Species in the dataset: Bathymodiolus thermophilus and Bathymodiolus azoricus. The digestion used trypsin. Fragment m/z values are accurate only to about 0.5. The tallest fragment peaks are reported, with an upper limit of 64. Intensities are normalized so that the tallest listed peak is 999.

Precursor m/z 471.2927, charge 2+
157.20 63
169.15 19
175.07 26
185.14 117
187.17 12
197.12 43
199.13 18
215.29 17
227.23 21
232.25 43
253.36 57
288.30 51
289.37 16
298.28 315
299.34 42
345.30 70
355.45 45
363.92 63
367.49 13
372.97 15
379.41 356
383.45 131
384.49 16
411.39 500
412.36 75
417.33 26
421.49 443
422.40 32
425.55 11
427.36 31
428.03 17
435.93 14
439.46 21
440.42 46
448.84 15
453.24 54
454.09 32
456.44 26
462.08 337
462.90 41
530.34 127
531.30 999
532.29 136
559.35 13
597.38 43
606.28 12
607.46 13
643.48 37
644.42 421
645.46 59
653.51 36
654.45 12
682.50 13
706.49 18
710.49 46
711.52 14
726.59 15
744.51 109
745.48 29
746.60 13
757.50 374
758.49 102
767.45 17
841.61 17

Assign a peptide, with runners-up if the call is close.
{"AIILGEIGR": "very high, 99%"}

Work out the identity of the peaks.
175.07 (y1) | 185.14 (b2) | 232.25 (y2) | 298.28 (b3) | 345.30 (y3) | 379.41 (y7++) | 411.39 (b4) | 412.36 (b4 M+1) | 440.42 (a5) | 462.08 (p-H2O++) | 531.30 (y5) | 532.29 (y5 M+1) | 597.38 (b6) | 644.42 (y6) | 645.46 (y6 M+1) | 710.49 (b7) | 711.52 (b7 M+1) | 757.50 (y7) | 758.49 (y7 M+1)

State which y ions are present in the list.
y1, y2, y3, y5, y6 and y7.